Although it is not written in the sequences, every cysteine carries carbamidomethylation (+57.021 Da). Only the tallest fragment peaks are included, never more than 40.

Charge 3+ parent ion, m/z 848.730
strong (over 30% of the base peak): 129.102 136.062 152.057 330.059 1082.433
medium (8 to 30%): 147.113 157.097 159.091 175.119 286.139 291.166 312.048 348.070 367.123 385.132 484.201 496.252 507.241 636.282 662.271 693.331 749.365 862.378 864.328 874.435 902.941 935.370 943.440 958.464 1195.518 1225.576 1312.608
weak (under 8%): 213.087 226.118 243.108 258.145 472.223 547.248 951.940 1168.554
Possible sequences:
* GGQTGLQGPGLS(+79.97)VSGPQGHLESESGK: good, 85%
Molecular formula: C102H167N32O42P
Cleavages seen: 11 of 25
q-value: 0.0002
Source protein: AHNAK nucleoprotein (Ahnak, E9Q616)
Measured neutral mass: 2543.168 Da
Residues whose order the peaks leave open: G1-Q3, T4-Q7, G8-V13, P16-Q17, G18-H19, S22-E23, S24-G25
Interpreted peaks: y(1)-H2O = 129.10 | y(1) = 147.11 | b(3) = 243.11 | y(3) = 291.17 | y(9)^2+ = 472.22 | b(6)-H2O = 496.25 | y(5) = 507.24 | y(6) = 636.28 | y(7) = 749.37 | y(18)-H3PO4^2+ = 874.44 | y(19)-H3PO4^2+ = 902.94 | y(9) = 943.44 | y(19)^2+ = 951.94 | y(11) = 1168.55 | y(12) = 1225.58 | y(13) = 1312.61

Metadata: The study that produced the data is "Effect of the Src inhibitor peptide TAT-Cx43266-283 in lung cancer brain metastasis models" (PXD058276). Sample from Mus musculus. Sample details: extract: phosphopeptides (titanium dioxide enrichment). The digest was prepared with trypsin. Instrument = Q Exactive.